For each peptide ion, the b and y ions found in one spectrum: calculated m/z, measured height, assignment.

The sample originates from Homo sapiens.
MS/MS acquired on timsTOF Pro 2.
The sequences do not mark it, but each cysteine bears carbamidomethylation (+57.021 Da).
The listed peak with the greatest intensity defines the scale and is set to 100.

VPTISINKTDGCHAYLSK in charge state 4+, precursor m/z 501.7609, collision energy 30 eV
234.145	33 <y2>
298.176	70 <b3>
347.229	16 <y3>
468.224	54 <y8^2+>
510.292	16 <y4>
576.261	100 <y10^2+>
581.329	39 <y5>
640.309	97 <y11^2+>
718.388	14 <y6>
753.872	81 <y13^2+>
797.388	36 <y14^2+>
935.440	32 <y8>
1050.467	67 <y9>
1151.515	65 <y10>

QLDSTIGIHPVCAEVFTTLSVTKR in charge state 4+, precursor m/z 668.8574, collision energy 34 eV
295.685	25 <y5^2+>
303.214	6 <y2>
352.227	6 <y6^2+>
357.177	34 <b3>
402.751	9 <y7^2+>
404.262	27 <y3>
453.274	25 <y8^2+>
503.330	23 <y4>
526.809	32 <y9^2+>
545.257	15 <b5>
576.343	7 <y10^2+>
590.362	100 <y5>
661.332	7 <b12^2+>
676.383	12 <y12^2+>
696.851	3 <b13^2+>
703.446	48 <y6>
756.398	16 <y13^2+>
761.372	10 <b14^2+>
804.494	42 <y7>
805.932	11 <y14^2+>
810.906	12 <b15^2+>
854.459	12 <y15^2+>
905.541	46 <y8>
922.988	6 <y16^2+>
965.505	6 <b9>
1008.041	3 <y18^2+>
1052.610	32 <y9>
1151.678	6 <y10>
1158.623	3 <y21^2+>
1280.721	10 <y11>
1351.758	3 <y12>
1511.789	3 <y13>
1521.737	6 <b14>

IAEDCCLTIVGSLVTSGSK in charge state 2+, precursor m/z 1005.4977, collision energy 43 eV
234.145	100 <y2>
291.166	12 <y3>
378.198	55 <y4>
479.246	50 <y5>
578.314	28 <y6>
589.229	26 <b5>
691.398	11 <y7>
749.259	57 <b6>
778.430	61 <y8>
835.452	52 <y9>
862.343	63 <b7>
934.520	78 <y10>
963.391	37 <b8>
1047.604	24 <y11>
1076.475	11 <b9>
1148.652	64 <y12>
1175.543	12 <b10>
1232.565	58 <b11>
1261.736	83 <y13>
1421.767	27 <y14>
1581.797	11 <y15>
1632.797	64 <b15>
1696.824	30 <y16>